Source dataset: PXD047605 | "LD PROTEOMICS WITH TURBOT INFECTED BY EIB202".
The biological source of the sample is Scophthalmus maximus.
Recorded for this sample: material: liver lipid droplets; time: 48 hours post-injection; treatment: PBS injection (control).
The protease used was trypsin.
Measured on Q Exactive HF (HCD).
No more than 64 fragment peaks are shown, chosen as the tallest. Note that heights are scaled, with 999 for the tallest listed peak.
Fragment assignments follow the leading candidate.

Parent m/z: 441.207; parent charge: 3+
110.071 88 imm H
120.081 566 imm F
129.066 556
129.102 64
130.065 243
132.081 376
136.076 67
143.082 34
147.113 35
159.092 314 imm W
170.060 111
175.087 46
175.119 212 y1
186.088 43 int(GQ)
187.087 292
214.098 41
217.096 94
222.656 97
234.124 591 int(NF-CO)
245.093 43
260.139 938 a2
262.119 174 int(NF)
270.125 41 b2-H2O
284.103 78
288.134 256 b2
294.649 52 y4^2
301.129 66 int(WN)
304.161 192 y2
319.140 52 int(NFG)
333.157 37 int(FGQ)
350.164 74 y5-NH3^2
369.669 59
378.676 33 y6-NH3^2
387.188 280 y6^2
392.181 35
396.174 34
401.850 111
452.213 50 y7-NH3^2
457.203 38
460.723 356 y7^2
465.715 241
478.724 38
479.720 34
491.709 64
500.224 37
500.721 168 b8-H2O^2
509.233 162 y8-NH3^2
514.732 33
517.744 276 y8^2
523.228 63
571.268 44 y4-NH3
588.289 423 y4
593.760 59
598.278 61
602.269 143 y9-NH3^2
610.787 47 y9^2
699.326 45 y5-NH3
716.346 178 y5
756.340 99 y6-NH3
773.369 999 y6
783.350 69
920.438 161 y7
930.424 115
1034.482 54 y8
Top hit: TWNFGQFHER (99%)
Mods: none
Formula: C61H80N18O16
Theoretical neutral mass: 1320.6000 Da
Share of listed intensity explained: 69%
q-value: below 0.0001